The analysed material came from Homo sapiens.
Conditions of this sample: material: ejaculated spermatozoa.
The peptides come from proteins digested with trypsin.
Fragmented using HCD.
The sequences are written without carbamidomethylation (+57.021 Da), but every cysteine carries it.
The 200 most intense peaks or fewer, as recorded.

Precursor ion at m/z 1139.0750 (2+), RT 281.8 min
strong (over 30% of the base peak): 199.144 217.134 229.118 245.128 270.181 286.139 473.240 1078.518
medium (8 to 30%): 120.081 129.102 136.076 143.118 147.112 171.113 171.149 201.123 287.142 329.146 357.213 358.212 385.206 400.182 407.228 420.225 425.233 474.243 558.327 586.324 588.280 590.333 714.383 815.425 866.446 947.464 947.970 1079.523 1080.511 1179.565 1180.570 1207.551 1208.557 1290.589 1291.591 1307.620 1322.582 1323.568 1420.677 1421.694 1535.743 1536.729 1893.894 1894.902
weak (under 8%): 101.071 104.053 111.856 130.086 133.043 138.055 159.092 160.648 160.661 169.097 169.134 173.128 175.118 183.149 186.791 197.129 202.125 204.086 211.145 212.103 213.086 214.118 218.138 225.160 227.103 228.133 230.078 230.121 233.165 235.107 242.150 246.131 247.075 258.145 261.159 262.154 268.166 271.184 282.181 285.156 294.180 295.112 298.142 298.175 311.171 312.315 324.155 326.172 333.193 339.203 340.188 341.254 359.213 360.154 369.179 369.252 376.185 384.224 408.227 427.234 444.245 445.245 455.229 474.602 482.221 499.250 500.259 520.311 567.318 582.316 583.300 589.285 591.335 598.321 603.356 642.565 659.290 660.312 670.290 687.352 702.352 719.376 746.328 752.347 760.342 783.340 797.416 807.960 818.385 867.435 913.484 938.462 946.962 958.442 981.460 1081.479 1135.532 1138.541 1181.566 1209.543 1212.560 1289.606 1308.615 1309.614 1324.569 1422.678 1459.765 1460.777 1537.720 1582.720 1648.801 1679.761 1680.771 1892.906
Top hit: DLGVPFLDIQTPDFEGLSWK (99%)
Explained intensity: 55%; Cleavages seen: 15 of 19; Organism: Homo sapiens; Precursor neutral mass: 2276.135 Da
Identified fragments: 286.139 is b_3, 473.240 is internal PFLD, 1078.518 is y_9, 270.181 is internal LGV, 229.118 is b_2, 1079.523 is y_9 isotope, 129.102 is y_1-H2O, 201.123 is a_2, 474.243 is internal PFLD isotope, 1179.565 is y_10, 358.212 is internal PFL, 357.213 is a_4, 1180.570 is y_10 isotope, 586.324 is internal PFLDI, 1307.620 is y_11, 120.081 is imm(F), 287.142 is b_3 isotope, 866.446 is y_7, 385.206 is b_4, 1535.743 is y_13, 590.333 is y_5, 1290.589 is y_11-NH3, 947.464 is y_16++ isotope, 714.383 is internal PFLDIQ, 147.112 is y_1, 420.225 is y_3, 947.970 is y_16++ 2nd isotope, 1291.591 is y_11-NH3 isotope, 1308.615 is y_11 isotope, 981.460 is y_8, 946.962 is y_16++, 360.154 is internal PDF, 159.092 is imm(W), 130.086 is y_1-NH3, 1289.606 is y_11-H2O, 1181.566 is y_10 2nd isotope, 1648.801 is y_14, 1892.906 is y_16, 333.193 is y_2, 271.184 is internal LGV isotope, 719.376 is y_6, 376.185 is internal FLD, 1309.614 is y_11 2nd isotope, 938.462 is y_16-NH3++, 359.213 is internal PFL isotope, 258.145 is a_3, 591.335 is y_5 isotope, 230.121 is b_2 isotope, 702.352 is y_6-NH3, 101.071 is imm(Q), 202.125 is a_2 isotope